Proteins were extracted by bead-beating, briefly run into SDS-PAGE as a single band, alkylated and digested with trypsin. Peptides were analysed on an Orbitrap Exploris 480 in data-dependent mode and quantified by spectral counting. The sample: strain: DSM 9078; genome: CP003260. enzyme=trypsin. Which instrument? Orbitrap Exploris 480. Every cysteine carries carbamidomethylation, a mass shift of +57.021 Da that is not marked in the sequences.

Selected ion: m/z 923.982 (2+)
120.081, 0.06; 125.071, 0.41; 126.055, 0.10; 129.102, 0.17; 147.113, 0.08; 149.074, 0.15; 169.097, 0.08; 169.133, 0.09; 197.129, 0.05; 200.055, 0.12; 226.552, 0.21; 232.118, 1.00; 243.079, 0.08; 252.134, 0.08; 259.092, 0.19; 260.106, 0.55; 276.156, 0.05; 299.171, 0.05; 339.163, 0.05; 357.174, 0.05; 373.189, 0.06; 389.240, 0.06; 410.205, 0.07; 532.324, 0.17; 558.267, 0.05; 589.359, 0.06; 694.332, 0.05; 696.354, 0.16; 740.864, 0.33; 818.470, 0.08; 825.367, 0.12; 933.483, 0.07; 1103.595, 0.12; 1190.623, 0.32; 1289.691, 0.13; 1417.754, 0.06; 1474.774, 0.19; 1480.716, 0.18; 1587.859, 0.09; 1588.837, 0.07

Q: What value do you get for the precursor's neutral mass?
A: 1845.949 Da = 2 × (m/z − 1.00728).

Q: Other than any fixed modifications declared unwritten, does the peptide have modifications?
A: The answer is no.

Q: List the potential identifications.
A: MQIGGAVSGLDTQSIIEK
Estimated confidence: firm, 99%

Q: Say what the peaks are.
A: 260.11: b2, 1190.62: y11, 1474.77: y15, 129.10: y1-H2O, 1289.69: y12, 1103.60: y10, 1587.86: y16, 243.08: b2-NH3, 147.11: y1, 818.47: y7, 933.48: y8, 389.24: y3, 589.36: y5, 373.19: b3, 1417.75: y14, 276.16: y2, 299.17: int QIG, 558.27: b6

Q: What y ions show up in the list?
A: y1, y2, y3, y5, y7, y8, y10, y11, y12, y14, y15 and y16.

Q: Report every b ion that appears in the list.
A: b2, b3 and b6.

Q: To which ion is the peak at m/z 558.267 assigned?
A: Ion b6 is the peak at m/z 558.267: the first 6 residues (MQIGGA), charge 1+.